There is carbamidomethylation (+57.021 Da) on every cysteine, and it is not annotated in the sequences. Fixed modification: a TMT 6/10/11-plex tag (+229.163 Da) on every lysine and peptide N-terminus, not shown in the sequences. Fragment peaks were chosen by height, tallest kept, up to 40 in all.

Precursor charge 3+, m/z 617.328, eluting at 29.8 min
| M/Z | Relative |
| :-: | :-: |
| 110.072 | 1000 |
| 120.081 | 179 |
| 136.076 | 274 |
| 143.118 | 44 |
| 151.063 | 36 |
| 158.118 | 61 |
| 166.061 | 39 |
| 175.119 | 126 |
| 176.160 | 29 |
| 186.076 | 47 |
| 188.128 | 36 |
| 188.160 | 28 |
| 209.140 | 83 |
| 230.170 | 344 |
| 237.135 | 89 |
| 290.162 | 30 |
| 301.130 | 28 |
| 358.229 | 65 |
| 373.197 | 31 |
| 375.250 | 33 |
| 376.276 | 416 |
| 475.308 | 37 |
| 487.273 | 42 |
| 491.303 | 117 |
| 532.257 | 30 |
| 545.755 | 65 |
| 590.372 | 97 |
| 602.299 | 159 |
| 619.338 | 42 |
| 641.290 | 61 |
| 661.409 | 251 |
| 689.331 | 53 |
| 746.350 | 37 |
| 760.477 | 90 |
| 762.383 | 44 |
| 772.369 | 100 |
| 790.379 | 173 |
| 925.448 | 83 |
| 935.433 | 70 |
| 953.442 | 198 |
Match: GAEDSTYHVAVDK
Assignment confidence: very strong
Mods: only the fixed ones
Elemental formula: C75[13C]8H130N18[15N]2O27
Explained intensity: 81%
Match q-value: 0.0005
Precursor neutral mass: 1848.962 Da
Residues whose order the peaks leave open: G1-A2
Assignments:
110.07 immonium H
136.08 immonium Y
209.14 HV-CO internal
230.17 cleaved tag
237.14 HV internal
301.13 YH internal
358.23 b2
376.28 y1
487.27 b3
491.30 y2
545.76 b8^2+
590.37 y3
602.30 b4
661.41 y4
689.33 b5
760.48 y5
762.38 a6
772.37 b6-H2O
790.38 b6
925.45 a7
935.43 b7-H2O
953.44 b7

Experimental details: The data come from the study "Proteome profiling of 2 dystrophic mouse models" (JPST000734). The specimen is from Mus musculus. The peptides come from proteins digested with trypsin. These are HCD spectra acquired on Q Exactive.